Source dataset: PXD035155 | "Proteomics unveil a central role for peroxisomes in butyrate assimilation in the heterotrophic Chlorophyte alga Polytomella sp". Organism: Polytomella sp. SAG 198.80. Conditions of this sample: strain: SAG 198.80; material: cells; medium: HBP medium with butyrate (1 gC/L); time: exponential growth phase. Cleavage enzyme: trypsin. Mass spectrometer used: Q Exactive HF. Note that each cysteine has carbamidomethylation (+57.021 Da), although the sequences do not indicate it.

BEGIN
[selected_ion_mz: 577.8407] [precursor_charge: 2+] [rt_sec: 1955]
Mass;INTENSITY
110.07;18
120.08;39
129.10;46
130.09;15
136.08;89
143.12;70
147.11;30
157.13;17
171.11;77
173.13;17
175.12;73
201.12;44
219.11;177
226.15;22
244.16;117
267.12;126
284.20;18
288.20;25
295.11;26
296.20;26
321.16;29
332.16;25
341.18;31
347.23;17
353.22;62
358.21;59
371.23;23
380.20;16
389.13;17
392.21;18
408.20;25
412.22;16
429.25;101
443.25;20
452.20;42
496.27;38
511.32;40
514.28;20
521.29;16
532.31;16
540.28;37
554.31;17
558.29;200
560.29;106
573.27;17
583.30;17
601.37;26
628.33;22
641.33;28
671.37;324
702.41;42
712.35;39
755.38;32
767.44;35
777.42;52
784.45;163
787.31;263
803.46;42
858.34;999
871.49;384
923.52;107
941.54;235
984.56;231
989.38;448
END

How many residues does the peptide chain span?
11 residues.

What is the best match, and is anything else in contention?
{"AVLSILEANPK": "99%"}

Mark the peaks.
y1 (147.11) | y2 (244.16) | y3 (358.21) | y4 (429.25) | y5 (558.29) | y6 (671.37) | y7 (784.45) | y8 (871.49) | y9 (984.56) | b2 (171.11) | b3 (284.20) | b4 (371.23) | y1-18 (129.10) | y1-17 (130.09) | y2-18 (226.15) | y3-17 (341.18) | y4-17 (412.22) | y5-18 (540.28) | b4-18 (353.22) | a2 (143.12) | internal-SILE (443.25)

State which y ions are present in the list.
y1, y2, y3, y4, y5, y6, y7, y8 and y9.

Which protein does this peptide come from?
Translation initiation factor eIF2B subunit gamma (PPAR00522_LOCUS20252, A0A7S0YP38, Polytomella parva), residues 244 to 254.

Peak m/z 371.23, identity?
The peak at m/z 371.23 belongs to b4, i.e. the first 4 residues (AVLS), charge 1+.